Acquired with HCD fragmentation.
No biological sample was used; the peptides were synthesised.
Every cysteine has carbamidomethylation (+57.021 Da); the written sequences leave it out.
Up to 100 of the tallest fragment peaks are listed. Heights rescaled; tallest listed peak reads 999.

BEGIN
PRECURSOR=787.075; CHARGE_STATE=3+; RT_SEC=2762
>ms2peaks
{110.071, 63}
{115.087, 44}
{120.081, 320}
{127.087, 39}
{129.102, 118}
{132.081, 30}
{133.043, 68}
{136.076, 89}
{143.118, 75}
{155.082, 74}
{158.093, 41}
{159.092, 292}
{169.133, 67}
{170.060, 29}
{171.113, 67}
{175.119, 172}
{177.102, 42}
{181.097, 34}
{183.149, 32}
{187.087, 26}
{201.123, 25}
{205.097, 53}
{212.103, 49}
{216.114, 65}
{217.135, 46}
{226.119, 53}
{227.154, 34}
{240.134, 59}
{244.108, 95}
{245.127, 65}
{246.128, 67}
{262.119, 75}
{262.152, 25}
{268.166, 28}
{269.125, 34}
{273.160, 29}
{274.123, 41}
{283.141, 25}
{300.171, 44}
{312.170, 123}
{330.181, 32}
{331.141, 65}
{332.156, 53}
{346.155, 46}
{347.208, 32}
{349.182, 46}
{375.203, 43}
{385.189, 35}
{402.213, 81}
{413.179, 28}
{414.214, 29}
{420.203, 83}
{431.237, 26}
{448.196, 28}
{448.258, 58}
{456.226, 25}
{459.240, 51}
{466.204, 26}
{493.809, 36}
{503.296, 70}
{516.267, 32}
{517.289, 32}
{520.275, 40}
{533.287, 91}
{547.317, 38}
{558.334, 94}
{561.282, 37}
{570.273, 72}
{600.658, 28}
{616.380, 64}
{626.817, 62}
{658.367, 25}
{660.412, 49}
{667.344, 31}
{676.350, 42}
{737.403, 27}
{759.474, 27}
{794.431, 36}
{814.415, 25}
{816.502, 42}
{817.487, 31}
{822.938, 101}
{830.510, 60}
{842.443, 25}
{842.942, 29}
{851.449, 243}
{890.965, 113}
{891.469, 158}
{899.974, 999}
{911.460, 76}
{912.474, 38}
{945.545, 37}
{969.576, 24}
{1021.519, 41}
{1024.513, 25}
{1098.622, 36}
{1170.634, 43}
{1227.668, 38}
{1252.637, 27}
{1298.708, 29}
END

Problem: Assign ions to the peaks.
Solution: y1 = 175.119, y2 = 262.152, y3 = 349.182, y4 = 448.258, y5 = 547.317, y6 = 660.412, y7 = 759.474, y8 = 830.510, y9++ = 493.809, y10++ = 558.334, y12++ = 658.367, y14++ = 737.403, y16++ = 794.431, y17++ = 822.938, y18++ = 851.449, y19++ = 899.974, y21++ = 1021.519, b2 = 171.113, b4 = 375.203, b5 = 561.282, y1-NH3 = 158.093, y2-NH3 = 245.127, y3-NH3 = 332.156, y4-NH3++ = 216.114, y9-NH3 = 969.576, y10-NH3 = 1098.622, y11-NH3 = 1227.668, y12-NH3 = 1298.708, y17-NH3++ = 814.415, y18-H2O++ = 842.443, y18-NH3++ = 842.942, y19-H2O++ = 890.965, y19-NH3++ = 891.469, b3-H2O = 300.171, a2 = 143.118, a4 = 347.208, a5 = 533.287, int PG-CO = 127.087, int PG = 155.082, int GF-CO = 177.102, int GF = 205.097, int PGG = 212.103, int GW = 244.108, int GFG = 262.119, int PGGG = 269.125, int PGGGGS = 413.179, int GFGW = 448.196, Imm-F = 120.081, Imm-W = 159.092

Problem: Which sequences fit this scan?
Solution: LGFGWPGGGGSAAEERAVLVVSSR, almost certain, 99%

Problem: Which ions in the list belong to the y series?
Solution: y1, y2, y3, y4, y5, y6, y7, y8, y9, y10, y12, y14, y16, y17, y18, y19 and y21.

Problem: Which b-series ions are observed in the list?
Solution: b2, b4 and b5.

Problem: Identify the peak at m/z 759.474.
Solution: At m/z 759.474 the ion is y7, which denotes the last 7 residues (VLVVSSR), charge 1+.